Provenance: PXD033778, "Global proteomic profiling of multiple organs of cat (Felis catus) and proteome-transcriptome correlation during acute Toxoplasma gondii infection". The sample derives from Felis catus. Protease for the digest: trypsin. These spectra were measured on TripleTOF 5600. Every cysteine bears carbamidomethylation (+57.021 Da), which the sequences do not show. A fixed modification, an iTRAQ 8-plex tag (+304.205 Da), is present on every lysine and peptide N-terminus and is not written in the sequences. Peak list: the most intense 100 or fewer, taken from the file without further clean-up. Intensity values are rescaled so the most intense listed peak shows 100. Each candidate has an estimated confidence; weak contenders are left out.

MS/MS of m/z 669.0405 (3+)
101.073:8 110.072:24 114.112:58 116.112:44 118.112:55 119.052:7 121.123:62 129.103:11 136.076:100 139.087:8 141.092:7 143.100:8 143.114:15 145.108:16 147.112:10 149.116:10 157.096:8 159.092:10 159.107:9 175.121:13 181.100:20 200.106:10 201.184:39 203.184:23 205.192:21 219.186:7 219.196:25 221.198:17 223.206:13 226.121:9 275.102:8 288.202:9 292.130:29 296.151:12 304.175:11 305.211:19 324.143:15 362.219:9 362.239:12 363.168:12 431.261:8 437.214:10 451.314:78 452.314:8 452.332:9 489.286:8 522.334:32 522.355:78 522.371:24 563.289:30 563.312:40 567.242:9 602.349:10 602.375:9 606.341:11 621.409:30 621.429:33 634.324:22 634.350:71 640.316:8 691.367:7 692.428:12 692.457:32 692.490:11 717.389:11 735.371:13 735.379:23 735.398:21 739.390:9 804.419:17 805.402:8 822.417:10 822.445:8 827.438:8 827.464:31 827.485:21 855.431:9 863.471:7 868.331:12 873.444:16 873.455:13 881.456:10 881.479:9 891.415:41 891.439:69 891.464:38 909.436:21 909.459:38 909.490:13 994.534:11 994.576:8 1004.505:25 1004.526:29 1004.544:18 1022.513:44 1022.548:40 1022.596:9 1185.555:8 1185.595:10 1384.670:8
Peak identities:
y1: 451.314
y2: 522.355
y3: 621.429
y4: 692.457
y13^2: 822.445
b1: 362.239
b3: 563.312
b4: 634.350
b5: 735.398
b6: 822.417
b7: 909.459
b8: 1022.548
b9: 1185.595
b2-H2O: 431.261
b5-H2O: 717.389
b6-H2O: 804.419
b6-NH3: 805.402
b7-H2O: 891.439
b8-H2O: 1004.526
a7: 881.456
int. YQA: 363.168
imm. Y: 136.076
cleaved tag: 305.211
tag reporter: 114.112
tag reporter: 116.112
tag reporter: 118.112
tag reporter: 121.123
y1 13C: 452.314
Best candidate: GSNATSSLYQAVAK (confidence 0.99)
Modified residues: only the fixed ones; Elemental formula: C73[13C]14H145N23[15N]2O28; Theoretical neutral mass: 2004.1101 Da; Precursor error: -5.2 ppm; Backbone bonds with an ion: 12 of 13; Taxon: Felis catus; Measured neutral mass: 2004.100 Da